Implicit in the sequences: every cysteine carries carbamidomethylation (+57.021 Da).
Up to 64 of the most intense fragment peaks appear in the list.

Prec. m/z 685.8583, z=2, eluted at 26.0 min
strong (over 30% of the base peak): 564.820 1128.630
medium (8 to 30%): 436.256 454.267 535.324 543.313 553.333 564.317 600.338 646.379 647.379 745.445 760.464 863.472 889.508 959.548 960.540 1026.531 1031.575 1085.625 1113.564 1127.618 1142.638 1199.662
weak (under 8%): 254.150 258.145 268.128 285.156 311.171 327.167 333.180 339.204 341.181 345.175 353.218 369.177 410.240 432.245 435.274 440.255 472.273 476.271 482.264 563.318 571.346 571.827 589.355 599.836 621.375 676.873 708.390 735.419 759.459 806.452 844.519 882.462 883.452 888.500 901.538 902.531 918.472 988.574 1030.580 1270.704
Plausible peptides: {"SGLSYGANSVFIR": "90%"}
Formula: C61H95N17O19
Calculated monoisotopic mass: 1369.6990 Da
Error: +2.2 ppm
Explained intensity: 14%
Cleavages seen: 7 of 12
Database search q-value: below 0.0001
Organism: Myxococcus xanthus
Precursor neutral mass: 1369.702 Da
Peak assignments: 863.472 = y8+ | 1026.531 = y9+ | 1113.564 = y10+ | 806.452 = y7+ | 432.245 = y8++ | 735.419 = y6+ | 258.145 = b3+ | 435.274 = y3+ | 327.167 = b4-H2O+ | 621.375 = y5+ | 345.175 = b4+
Probably mixed in: VAAPAAELGLTEVK/2 at m/z 684.89, with 339.204 = b4+ | 410.240 = b5+ | 476.271 = y4+ | 589.355 = y5+ | 646.379 = y6+ | 759.459 = y7+ | 888.500 = y8+ | 959.548 = y9+ | 1030.580 = y10+

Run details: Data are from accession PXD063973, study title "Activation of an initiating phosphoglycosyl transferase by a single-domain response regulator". Species: Myxococcus xanthus DK 1622. Recorded for this sample: strain: DK1622 background; material: cells. Enzyme: trypsin. These are HCD spectra acquired on Orbitrap Exploris 480.